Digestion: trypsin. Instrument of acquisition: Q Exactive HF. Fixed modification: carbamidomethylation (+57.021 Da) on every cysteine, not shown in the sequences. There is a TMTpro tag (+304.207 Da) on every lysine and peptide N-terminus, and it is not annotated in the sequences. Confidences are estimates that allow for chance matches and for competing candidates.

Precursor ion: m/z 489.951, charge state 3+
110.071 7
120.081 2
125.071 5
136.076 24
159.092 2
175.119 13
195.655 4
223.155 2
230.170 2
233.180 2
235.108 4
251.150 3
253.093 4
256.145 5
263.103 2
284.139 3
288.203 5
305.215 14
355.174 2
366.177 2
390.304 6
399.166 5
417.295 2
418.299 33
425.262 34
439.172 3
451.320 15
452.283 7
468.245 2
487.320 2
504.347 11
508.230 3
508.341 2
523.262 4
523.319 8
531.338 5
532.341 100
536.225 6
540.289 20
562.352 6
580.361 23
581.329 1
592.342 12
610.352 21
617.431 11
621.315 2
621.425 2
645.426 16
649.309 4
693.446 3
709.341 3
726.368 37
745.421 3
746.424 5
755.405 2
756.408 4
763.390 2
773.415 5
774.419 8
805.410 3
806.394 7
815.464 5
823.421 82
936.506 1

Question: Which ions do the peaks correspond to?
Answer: y1+ 175.119, y2+ 288.203, y3+ 425.262, y4+ 540.289, y5+ 726.368, y6+ 823.421, y7+ 936.506, b1+ 418.299, b2+ 532.341, b3+ 645.426, y4-NH3+ 523.262, y5-NH3+ 709.341, y5-NH3++ 355.174, y6-H2O+ 805.410, y6-NH3+ 806.394, a1+ 390.304, a2+ 504.347, a3+ 617.431, int HI-CO 223.155, int HI 251.150, int DH 253.093, int PW-CO 256.145, int PW 284.139, int DHI 366.177, int PWD 399.166, int WDH 439.172, int PWDH 536.225, int PWDHI 649.309, Imm-H 110.071, Imm-W 159.092, tag ion 305.215

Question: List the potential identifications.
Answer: {"LNIPWDHIR": "near certain"}

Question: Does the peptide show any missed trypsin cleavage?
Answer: Zero.